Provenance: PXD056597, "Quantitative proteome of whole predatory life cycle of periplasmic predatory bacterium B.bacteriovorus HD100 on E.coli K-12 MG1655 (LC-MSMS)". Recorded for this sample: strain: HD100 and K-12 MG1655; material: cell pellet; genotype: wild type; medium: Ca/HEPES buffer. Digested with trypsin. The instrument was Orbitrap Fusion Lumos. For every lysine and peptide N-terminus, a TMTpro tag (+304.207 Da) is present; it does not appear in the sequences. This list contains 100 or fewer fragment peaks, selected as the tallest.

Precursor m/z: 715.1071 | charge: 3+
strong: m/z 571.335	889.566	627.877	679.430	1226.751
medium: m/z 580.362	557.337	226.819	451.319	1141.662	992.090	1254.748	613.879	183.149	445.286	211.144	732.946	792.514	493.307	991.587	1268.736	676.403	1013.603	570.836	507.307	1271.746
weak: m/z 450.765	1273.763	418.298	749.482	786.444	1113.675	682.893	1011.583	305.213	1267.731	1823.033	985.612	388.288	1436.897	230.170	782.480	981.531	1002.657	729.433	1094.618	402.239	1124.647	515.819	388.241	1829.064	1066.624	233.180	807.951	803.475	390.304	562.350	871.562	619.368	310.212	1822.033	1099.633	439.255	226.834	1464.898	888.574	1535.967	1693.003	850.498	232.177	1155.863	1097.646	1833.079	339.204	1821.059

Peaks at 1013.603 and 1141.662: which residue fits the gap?
The observed gap, 128.059, agrees with the residue mass of glutamine (Q), 128.059.

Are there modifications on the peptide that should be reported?
No, nothing to report.

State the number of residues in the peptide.
14 residues.

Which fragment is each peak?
[(451.319, "y1 +K"), (580.362, "y2 +E"), (679.430, "y3 +V"), (792.514, "y4 +I"), (889.566, "y5 +P"), (445.286, "y5++"), (1002.657, "y6 +I"), (803.475, "b5"), (402.239, "b5++"), (450.765, "b6++ +P"), (1013.603, "b7 +I"), (507.307, "b7++"), (1141.662, "b8 +Q"), (571.335, "b8++"), (1254.748, "b9 +I"), (627.877, "b9++"), (676.403, "b10++ +P"), (732.946, "b11++ +I"), (782.480, "b12++ +V"), (1693.003, "b13 +E"), (562.350, "y2-H2O"), (871.562, "y5-H2O"), (1113.675, "y7-NH3"), (786.444, "b5-NH3"), (1124.647, "b8-NH3"), (619.368, "b9-NH3++"), (985.612, "a7"), (1226.751, "a9"), (183.149, "int PI-CO"), (211.144, "int PI"), (310.212, "int PIV"), (339.204, "int PIQ"), (439.255, "int PIVE"), (305.213, "cleaved tag")]

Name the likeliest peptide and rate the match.
SRPSAPIQIPIVEK, 0.99

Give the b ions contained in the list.
b5, b6, b7, b8, b9, b10, b11, b12 and b13.

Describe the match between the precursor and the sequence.
The theoretical value, m/z 715.1080, yields a relative error of -1.3 ppm.